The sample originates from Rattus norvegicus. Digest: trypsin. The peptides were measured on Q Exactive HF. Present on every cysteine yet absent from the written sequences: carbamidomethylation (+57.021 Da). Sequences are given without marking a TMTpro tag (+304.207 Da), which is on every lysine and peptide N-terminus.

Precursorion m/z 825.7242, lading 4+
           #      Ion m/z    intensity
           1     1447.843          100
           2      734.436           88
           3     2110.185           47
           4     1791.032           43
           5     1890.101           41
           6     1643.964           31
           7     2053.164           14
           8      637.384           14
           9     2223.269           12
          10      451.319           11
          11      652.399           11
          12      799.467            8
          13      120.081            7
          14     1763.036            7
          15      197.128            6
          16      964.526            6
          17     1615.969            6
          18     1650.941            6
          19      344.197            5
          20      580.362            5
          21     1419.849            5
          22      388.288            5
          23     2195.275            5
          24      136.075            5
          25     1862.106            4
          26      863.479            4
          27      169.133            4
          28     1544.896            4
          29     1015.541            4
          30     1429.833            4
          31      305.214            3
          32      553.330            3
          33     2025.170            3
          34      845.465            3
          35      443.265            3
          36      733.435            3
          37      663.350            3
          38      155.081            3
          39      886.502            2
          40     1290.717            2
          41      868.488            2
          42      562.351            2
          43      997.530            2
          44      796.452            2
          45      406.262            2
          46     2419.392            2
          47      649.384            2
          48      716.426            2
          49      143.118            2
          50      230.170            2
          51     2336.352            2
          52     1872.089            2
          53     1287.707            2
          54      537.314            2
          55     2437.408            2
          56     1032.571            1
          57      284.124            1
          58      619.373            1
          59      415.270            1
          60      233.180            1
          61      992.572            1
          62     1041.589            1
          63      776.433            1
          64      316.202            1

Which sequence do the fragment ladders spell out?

The precursor at m/z 825.7242, charge 4+, has a neutral mass of 3298.868 Da.

y series, read from the C-terminus, starting from water plus a proton (19.018):
y1 451.319: +432.301 = K(+304.21)
y2 580.362: +129.043 = E
y3 637.384: +57.022 = G
y4 734.436: +97.052 = P
y5 863.479: +129.043 = E
y6 964.526: +101.047 = T
Difference between MH+ and the last y ion: 2335.35 = residues not identified by this step

b ladder (N-terminus first), start = proton (1.007):
b1 406.262: +405.255 = T with the terminal +304.21
b2 553.330: +147.068 = F
b3 652.399: +99.069 = V
b4 799.467: +147.068 = F
b5 886.502: +87.035 = S
b6 1015.541: +129.039 = E
b7 1447.843: +432.302 = K(+304.21)
b8 1544.896: +97.053 = P
b9 1643.964: +99.068 = V
b10 1791.032: +147.068 = F
b11 1890.101: +99.069 = V
b12 2053.164: +163.063 = Y
b13 2110.185: +57.021 = G
b14 2223.269: +113.084 = L/I
b15 2336.352: +113.083 = L/I
b16 2437.408: +101.056 = T

For the matched peptide, TFVFSEKPVFVYGLLTEPGEK, the calculated mass is 3298.867 Da. The ladders do not distinguish L from I.

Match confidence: 0.99
Peak identities:
m/z 120.081: imm. F
m/z 136.075: imm. Y
m/z 155.081: PG internal
m/z 169.133: PV-CO internal
m/z 197.128: PV internal
m/z 284.124: EPG internal
m/z 305.214: cleaved tag
m/z 344.197: PVF internal
m/z 406.262: b_1
m/z 443.265: PVFV internal
m/z 451.319: y_1
m/z 553.330: b_2
m/z 562.351: y_2-H2O
m/z 580.362: y_2
m/z 619.373: y_3-H2O
m/z 637.384: y_3
m/z 649.384: SEK internal
m/z 652.399: b_3
m/z 663.350: PVFVYG internal
m/z 716.426: y_4-H2O
m/z 734.436: y_4
m/z 796.452: FSEK internal
m/z 799.467: b_4
m/z 845.465: y_5-H2O
m/z 863.479: y_5
m/z 868.488: b_5-H2O
m/z 886.502: b_5
m/z 964.526: y_6
m/z 997.530: b_6-H2O
m/z 1015.541: b_6
m/z 1419.849: a_7
m/z 1429.833: b_7-H2O
m/z 1447.843: b_7
m/z 1544.896: b_8
m/z 1615.969: a_9
m/z 1643.964: b_9
m/z 1763.036: a_10
m/z 1791.032: b_10
m/z 1862.106: a_11
m/z 1872.089: b_11-H2O
m/z 1890.101: b_11
m/z 2025.170: a_12
m/z 2053.164: b_12
m/z 2110.185: b_13
m/z 2195.275: a_14
m/z 2223.269: b_14
m/z 2336.352: b_15
m/z 2419.392: b_16-H2O
m/z 2437.408: b_16